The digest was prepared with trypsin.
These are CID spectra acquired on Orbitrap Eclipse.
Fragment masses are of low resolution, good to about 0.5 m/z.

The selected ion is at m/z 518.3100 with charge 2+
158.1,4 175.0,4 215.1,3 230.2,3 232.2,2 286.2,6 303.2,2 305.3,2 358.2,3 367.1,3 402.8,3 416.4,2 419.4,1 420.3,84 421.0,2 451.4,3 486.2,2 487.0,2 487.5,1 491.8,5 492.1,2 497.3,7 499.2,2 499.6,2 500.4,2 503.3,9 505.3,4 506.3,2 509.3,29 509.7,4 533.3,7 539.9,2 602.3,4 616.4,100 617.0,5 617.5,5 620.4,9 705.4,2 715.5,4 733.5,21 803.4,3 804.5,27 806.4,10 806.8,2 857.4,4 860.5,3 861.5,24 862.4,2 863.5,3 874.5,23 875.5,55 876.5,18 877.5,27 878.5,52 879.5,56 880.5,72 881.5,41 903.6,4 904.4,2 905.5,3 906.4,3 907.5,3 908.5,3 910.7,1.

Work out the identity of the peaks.
175.0,y1 +R
232.2,y2 +G
303.2,y3 +A
416.4,y4 +L
503.3,y5 +S
616.4,y6 +I
420.3,b1 +[+304.2071]-D
533.3,b2 +I
620.4,b3 +S
733.5,b4 +L
804.5,b5 +A
861.5,b6 +G
158.1,y1-NH3
215.1,y2-NH3
286.2,y3-NH3
602.3,b3-H2O
715.5,b4-H2O
505.3,a2
705.4,a4
509.3,precursor-H2O^2
862.4,b6+i

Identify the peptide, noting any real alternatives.
#1 [+304.2071]-DISLAGR 0.99

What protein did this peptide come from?
Isocitrate dehydrogenase [NADP] (J4032_23620, A0ABY3WN71), residues 41 to 47; the same sequence is also encoded elsewhere (other genes: 1).

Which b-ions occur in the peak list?
b1, b2, b3, b4, b5 and b6.